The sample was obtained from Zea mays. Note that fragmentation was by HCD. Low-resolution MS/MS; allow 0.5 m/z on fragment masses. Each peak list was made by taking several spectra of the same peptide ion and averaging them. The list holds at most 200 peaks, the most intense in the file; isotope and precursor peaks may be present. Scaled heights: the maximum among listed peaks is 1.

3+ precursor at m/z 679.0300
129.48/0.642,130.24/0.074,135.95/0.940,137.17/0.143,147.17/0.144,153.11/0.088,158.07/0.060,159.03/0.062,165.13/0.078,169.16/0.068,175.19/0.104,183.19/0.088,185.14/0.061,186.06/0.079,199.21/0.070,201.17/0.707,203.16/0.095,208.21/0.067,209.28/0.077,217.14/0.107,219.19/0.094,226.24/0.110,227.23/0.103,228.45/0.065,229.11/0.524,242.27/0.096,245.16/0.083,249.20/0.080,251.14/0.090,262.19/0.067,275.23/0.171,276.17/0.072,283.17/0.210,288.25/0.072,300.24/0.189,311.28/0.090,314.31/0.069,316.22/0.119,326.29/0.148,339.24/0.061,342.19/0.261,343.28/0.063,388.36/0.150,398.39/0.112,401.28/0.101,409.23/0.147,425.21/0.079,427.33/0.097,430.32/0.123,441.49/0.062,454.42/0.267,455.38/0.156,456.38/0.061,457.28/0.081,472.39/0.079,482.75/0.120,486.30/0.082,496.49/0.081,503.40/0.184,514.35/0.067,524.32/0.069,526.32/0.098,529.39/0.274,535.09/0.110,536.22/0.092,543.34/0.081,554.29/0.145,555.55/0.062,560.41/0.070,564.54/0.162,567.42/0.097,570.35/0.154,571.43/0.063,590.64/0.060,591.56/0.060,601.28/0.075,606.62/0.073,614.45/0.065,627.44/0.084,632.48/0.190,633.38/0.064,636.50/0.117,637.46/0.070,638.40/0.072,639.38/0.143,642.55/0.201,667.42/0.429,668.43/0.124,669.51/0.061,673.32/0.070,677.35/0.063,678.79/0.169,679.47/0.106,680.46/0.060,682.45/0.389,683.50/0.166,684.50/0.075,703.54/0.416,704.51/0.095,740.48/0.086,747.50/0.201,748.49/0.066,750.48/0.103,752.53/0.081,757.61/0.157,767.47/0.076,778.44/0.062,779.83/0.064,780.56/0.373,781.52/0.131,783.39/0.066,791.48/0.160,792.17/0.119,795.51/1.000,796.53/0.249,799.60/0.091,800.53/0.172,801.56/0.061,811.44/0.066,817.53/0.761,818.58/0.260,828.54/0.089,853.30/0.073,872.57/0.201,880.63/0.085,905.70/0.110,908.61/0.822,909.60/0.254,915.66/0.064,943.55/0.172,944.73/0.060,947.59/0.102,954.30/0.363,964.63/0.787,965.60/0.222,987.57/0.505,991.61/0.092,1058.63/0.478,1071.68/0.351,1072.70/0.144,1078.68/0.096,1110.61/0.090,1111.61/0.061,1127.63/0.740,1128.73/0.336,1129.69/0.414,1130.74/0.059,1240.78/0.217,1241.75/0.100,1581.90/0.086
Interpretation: KPPMPMLIYFNAEDLKK
Confidence in the match: very strong, 99%
Modified residues: none
Elemental formula: C95H151N21O24S2
Calculated mass: 2034.0682 Da
Intensity explained: 42%
Backbone bonds with an ion: 14 of 16
Matched peaks: 147.17 [y1] | 275.23 [y2] | 388.36 [y3] | 503.40 [y4] | 632.48 [y5] | 703.54 [y6] | 817.53 [y7] | 964.63 [y8] | 482.75 [y8^2] | 1127.63 [y9] | 564.54 [y9^2] | 1240.78 [y10] | 1581.90 [y13] | 791.48 [y13^2] | 905.70 [y15^2] | 954.30 [y16^2] | 226.24 [b2] | 454.42 [b4] | 682.45 [b6] | 795.51 [b7] | 398.39 [b7^2] | 908.61 [b8] | 1071.68 [b9] | 614.45 [y5-18] | 800.53 [y7-17] | 947.59 [y8-17] | 1110.61 [y9-17] | 208.21 [b2-18] | 209.28 [b2-17] | 778.44 [b7-17] | 633.38 [y5 isotope] | 683.50 [b6 isotope] | 704.51 [y6 isotope] | 796.53 [b7 isotope] | 801.56 [y7-17 isotope] | 818.58 [y7 isotope] | 909.60 [b8 isotope] | 965.60 [y8 isotope] | 1072.70 [b9 isotope] | 1111.61 [y9-17 isotope] | 1128.73 [y9 isotope] | 1241.75 [y10 isotope]